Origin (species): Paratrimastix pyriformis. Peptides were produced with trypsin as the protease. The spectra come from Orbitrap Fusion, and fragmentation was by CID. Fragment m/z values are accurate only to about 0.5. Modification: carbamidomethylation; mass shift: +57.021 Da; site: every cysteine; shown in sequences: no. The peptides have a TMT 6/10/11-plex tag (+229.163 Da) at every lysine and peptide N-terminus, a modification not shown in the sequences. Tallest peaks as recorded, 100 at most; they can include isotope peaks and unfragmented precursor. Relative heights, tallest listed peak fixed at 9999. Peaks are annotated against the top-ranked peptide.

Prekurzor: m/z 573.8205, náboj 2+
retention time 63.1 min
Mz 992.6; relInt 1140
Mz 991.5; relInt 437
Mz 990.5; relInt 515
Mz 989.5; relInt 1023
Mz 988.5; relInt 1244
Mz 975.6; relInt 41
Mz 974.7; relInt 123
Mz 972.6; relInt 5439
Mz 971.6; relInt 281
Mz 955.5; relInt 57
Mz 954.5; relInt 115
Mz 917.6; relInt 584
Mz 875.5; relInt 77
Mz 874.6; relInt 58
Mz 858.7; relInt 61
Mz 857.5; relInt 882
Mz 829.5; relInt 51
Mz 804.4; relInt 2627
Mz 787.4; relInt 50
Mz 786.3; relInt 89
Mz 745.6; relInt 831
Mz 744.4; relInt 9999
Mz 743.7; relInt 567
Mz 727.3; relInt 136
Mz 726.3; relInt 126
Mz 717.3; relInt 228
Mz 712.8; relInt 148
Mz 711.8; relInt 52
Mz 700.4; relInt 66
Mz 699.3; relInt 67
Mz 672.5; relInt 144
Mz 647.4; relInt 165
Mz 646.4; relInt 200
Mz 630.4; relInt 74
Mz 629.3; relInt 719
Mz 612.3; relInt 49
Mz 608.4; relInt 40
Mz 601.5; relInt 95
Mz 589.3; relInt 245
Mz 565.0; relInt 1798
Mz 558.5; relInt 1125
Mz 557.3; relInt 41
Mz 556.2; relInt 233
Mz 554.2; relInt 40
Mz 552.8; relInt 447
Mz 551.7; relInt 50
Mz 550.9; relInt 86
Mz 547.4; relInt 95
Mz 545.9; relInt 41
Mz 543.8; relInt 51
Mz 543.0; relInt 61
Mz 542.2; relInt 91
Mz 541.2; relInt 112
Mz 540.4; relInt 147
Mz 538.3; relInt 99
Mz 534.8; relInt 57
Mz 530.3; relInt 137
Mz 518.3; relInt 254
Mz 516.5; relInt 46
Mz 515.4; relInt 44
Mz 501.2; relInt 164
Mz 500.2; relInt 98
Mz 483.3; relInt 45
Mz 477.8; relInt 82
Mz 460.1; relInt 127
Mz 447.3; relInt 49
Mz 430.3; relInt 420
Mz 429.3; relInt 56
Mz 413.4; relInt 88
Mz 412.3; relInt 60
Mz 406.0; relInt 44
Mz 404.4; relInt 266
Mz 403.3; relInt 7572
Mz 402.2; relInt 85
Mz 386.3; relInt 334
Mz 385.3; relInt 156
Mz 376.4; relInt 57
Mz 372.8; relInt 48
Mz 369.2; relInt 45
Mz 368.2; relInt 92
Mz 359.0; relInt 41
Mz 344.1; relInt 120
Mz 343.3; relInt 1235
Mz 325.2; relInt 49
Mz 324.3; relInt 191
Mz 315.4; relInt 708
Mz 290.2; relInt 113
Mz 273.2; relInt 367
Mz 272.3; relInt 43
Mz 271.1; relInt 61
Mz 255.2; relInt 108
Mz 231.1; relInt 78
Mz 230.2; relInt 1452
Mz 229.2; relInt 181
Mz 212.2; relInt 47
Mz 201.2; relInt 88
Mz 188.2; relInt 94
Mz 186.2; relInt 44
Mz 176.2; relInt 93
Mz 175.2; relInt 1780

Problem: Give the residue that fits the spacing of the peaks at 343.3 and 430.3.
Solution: That is a gap of 87.0, so it matches serine (S) (residue mass 87.0).

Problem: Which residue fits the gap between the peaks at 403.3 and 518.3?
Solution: The spacing comes out at 115.0. That corresponds to aspartate (D), residue mass 115.0.

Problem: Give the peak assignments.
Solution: y1 175.2, y3 403.3, y4 518.3, y5 589.3, y6 717.3, y7 804.4, b1 343.3, b2 430.3, b3 558.5, b4 629.3, b5 744.4, b6 857.5, b7 972.6, y2-17 273.2, y3-17 386.3, a1 315.4, precursor-18^2+ 565.0, y3 isotope 404.4, b4 isotope 630.4, b6 isotope 858.7

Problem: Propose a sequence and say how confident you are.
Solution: ISQADLDR, probability 0.99

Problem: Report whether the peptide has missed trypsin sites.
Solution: None were missed.